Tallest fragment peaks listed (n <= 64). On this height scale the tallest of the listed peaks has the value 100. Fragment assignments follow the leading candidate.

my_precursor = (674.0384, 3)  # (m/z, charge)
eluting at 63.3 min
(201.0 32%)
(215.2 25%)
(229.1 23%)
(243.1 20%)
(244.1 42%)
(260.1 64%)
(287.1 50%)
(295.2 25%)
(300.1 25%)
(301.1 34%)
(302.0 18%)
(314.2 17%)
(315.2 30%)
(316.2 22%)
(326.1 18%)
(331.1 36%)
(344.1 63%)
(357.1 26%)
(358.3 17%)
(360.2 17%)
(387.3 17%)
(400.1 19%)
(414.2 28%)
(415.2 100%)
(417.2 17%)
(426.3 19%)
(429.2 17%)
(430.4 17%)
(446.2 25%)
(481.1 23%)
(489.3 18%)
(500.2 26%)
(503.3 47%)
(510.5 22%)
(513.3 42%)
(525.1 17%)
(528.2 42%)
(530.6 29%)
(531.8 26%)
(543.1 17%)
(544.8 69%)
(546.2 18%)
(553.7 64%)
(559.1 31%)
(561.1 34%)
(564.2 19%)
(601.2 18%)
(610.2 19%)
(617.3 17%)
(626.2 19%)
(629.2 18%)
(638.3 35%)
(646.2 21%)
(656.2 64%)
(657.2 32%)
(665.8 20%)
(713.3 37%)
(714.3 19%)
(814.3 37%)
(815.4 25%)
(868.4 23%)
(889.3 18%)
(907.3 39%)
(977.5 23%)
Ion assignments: y2+ (244.1) | y3+ (301.1) | y4+ (414.2) | y6+ (626.2) | y7+ (713.3) | y8+ (814.3) | y9+ (977.5) | y9++ (489.3) | y10++ (546.2) | b3+ (287.1) | b4+ (400.1) | y5+ or b5+ (513.3) | y7+ isotope (714.3) | y8+ isotope (815.4)
Match: SAQILSDLTNYTSIVLGPK
Posterior probability: 0.99
Elemental formula: C90H150N22O30 | Calculated mass: 2019.0888 Da | Share of listed intensity explained: 22% | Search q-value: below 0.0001 | From protein: Heat-inducible transcription repressor HrcA (hrcA, P25499) | Protein positions: 110-128 | Organism: Bacillus subtilis

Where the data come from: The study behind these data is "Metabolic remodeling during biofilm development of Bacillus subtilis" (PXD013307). This sample is of Bacillus subtilis subsp. subtilis NCIB 3610 = ATCC 6051 = DSM 10 origin. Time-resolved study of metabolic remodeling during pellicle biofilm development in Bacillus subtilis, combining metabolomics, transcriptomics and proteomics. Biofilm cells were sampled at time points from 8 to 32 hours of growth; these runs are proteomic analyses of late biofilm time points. Recorded for this sample: strain: NCIB 3610; material: pellicle biofilm cells; time: 32 h. The digesting enzyme was trypsin. The technique used to fragment the peptides was HCD. Low-resolution MS/MS; allow 0.5 m/z on fragment masses.